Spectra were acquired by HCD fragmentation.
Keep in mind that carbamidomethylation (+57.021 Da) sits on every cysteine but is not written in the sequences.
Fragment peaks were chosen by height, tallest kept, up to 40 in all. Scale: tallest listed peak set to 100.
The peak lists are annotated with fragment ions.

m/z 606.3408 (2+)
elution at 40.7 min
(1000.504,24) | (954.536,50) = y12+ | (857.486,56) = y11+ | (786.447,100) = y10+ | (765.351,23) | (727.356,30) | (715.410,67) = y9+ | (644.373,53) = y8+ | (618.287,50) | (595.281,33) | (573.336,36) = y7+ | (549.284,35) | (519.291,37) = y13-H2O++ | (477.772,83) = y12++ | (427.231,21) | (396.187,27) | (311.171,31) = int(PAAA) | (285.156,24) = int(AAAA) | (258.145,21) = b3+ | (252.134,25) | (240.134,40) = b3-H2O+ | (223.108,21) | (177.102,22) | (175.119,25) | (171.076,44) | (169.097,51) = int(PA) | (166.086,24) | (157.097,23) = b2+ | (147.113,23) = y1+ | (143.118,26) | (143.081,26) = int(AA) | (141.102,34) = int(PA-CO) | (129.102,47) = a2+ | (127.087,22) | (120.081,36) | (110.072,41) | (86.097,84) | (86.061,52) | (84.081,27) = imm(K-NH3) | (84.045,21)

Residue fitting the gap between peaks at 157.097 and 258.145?
The residue mass of threonine (T) is 101.048, which matches the gap of 101.048.

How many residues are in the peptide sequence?
15 residues in total.

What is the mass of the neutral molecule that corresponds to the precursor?
1210.667 Da [(m/z − 1.00728) × 2].

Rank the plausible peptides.
VGTPAAAAAAAAAAK (prob. 99%)

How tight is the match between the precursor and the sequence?
Error in ppm: +0.1 (calculated m/z 606.3408).

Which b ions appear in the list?
b2 and b3.

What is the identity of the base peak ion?
Assignment for m/z 786.447: y10+, i.e. the last 10 residues (AAAAAAAAAK), charge 1+.

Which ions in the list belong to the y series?
y1, y7, y8, y9, y10, y11 and y12.